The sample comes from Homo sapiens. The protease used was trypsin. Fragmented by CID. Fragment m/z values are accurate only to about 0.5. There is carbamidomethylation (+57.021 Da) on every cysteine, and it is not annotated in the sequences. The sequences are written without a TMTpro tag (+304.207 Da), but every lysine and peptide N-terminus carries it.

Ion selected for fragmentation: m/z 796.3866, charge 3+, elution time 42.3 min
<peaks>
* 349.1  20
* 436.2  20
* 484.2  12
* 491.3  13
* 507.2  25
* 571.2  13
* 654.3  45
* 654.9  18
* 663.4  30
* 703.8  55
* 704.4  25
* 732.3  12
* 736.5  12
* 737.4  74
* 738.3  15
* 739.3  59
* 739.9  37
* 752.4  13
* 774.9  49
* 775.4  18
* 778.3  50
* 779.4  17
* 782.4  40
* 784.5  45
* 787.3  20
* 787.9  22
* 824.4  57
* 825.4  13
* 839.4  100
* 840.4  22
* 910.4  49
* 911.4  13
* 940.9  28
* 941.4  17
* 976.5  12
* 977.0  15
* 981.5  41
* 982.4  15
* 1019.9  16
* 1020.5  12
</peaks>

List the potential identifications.
- AM[Oxidation]TLSPQEEVAAGQM[Oxidation]ASSSR	99%

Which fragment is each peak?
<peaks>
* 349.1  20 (y3)
* 436.2  20 (y4)
* 484.2  12 (n/a)
* 491.3  13 (y10(2+))
* 507.2  25 (y5)
* 571.2  13 (n/a)
* 654.3  45 (y6)
* 654.9  18 (n/a)
* 663.4  30 (n/a)
* 703.8  55 (b10(2+))
* 704.4  25 (n/a)
* 732.3  12 (n/a)
* 736.5  12 (n/a)
* 737.4  74 (b4)
* 738.3  15 (b4 13C)
* 739.3  59 (b11(2+))
* 739.9  37 (n/a)
* 752.4  13 (n/a)
* 774.9  49 (b12(2+))
* 775.4  18 (n/a)
* 778.3  50 (n/a)
* 779.4  17 (n/a)
* 782.4  40 (y7)
* 784.5  45 (n/a)
* 787.3  20 (n/a)
* 787.9  22 (n/a)
* 824.4  57 (b5)
* 825.4  13 (b5 13C)
* 839.4  100 (y8)
* 840.4  22 (y8 13C)
* 910.4  49 (y9)
* 911.4  13 (y9 13C)
* 940.9  28 (b15(2+))
* 941.4  17 (n/a)
* 976.5  12 (n/a)
* 977.0  15 (b16(2+))
* 981.5  41 (y10)
* 982.4  15 (y10 13C)
* 1019.9  16 (b17(2+))
* 1020.5  12 (n/a)
</peaks>

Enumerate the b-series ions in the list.
b4, b5, b10, b11, b12, b15, b16 and b17.

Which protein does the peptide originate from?
Transforming acidic coiled-coil-containing protein 3 (TACC3, Q9Y6A5), residues 313 to 332.

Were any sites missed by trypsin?
There are none.